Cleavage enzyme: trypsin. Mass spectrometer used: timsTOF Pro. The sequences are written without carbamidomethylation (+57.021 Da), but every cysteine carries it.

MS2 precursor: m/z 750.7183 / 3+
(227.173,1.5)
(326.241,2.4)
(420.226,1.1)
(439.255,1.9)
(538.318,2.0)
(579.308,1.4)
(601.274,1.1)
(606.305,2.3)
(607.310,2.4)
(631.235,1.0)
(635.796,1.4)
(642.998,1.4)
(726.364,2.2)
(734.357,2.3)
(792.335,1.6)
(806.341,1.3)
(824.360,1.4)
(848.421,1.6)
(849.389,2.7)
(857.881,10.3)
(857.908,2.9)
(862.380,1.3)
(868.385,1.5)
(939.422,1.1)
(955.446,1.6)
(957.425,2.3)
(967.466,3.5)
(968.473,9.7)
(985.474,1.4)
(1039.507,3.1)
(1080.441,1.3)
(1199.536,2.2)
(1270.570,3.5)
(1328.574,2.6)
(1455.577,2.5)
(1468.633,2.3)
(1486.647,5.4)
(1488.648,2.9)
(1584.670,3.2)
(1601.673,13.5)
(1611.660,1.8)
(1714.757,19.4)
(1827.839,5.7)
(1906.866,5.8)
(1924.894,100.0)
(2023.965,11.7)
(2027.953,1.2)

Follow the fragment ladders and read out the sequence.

Precursor (3+) at m/z 750.7183: neutral mass 2249.133 Da.

For the y series, read from the C-terminus and start from water plus a proton (19.018):
y 420.226: +401.208 = a gap that this step does not resolve
y 606.305: +186.079 = W
y 734.357: +128.052 = Q
y 968.473: +234.116 = a gap that could be A + Y, or F + S, or H + P
y 1039.507: +71.034 = A
y 1199.536: +160.029 = C(+57.02)
y 1328.574: +129.038 = E
y 1486.647: +158.073 = a gap that could be A + S, or G + T
y 1601.673: +115.026 = D
y 1714.757: +113.084 = L/I
y 1827.839: +113.082 = L/I
y 1924.894: +97.055 = P
y 2023.965: +99.071 = V
Subtracting the last y ion from MH+: 226.18 = a mass that would fit L/I + L/I

b-ion ladder, read starting at the N-terminus, from a single proton (1.007):
b2 227.173: +226.166 = a mass that would fit L/I + L/I
b3 326.241: +99.068 = V

Putting the steps together: {226.166}VPLLD{158.073}ECA{234.116}QW{401.208}. This is not a full sequence. Each L may be isoleucine.

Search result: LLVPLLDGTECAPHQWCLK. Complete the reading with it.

226.166: LL, 226.168 by calculation
158.073: GT, 158.069 by calculation
234.116: PH, 234.112 by calculation
401.208: C(cam)LK, 401.210 by calculation
Calculated mass 2249.134 Da; observed 2249.133 Da.

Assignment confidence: 99%
Labelled peaks: y(3) = 420.226; y(4) = 606.305; y(5) = 734.357; y(7) = 968.473; y(8) = 1039.507; y(9) = 1199.536; y(10) = 1328.574; y(12) = 1486.647; y(13) = 1601.673; y(14) = 1714.757; y(14)^2+ = 857.881; y(15) = 1827.839; y(16) = 1924.894; y(17) = 2023.965; b(2) = 227.173; b(3) = 326.241; y(12)-H2O = 1468.633; y(13)-H2O^2+ = 792.335; y(16)-H2O = 1906.866; int(PLLD) = 439.255